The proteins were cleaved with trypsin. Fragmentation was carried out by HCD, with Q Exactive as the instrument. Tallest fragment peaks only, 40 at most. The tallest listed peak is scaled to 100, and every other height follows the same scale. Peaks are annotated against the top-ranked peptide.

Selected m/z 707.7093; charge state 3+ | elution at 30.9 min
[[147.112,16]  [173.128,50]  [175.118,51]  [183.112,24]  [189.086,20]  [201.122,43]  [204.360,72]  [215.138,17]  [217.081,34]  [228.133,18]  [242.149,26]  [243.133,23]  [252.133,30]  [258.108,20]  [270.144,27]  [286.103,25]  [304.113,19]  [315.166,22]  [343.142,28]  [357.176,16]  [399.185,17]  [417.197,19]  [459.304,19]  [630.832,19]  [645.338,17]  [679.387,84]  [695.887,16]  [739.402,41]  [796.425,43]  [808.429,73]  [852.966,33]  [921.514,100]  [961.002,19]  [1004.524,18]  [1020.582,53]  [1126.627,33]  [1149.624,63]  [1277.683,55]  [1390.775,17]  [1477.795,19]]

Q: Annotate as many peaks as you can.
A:
* 173.128 = a2
* 175.118 = y1
* 183.112 = b2-H2O
* 189.086 = int. SE-CO
* 201.122 = b2
* 215.138 = int. EL-CO
* 217.081 = int. SE
* 228.133 = int. LN
* 242.149 = int. LQ
* 243.133 = int. EL
* 258.108 = int. QE
* 270.144 = b3-H2O
* 286.103 = int. SSE-H2O
* 304.113 = int. SSE
* 315.166 = int. LNS
* 357.176 = int. ELN
* 399.185 = b4-H2O
* 417.197 = b4
* 459.304 = y3
* 630.832 = y10-NH3 2+
* 679.387 = y5
* 695.887 = y11 2+
* 739.402 = y12 2+
* 796.425 = y13 2+
* 808.429 = y6
* 852.966 = y14 2+
* 921.514 = y7
* 961.002 = y16 2+
* 1004.524 = y17 2+
* 1020.582 = y8
* 1149.624 = y9
* 1277.683 = y10
* 1390.775 = y11
* 1477.795 = y12

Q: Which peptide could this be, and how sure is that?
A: LSSELNSLQEVLEGYKRR, probability 90%

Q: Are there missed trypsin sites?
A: The sequence shows 2: after K16 and R17.

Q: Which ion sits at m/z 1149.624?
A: The ion y9 gives the peak at m/z 1149.624; it corresponds to the last 9 residues (EVLEGYKRR), charge 1+.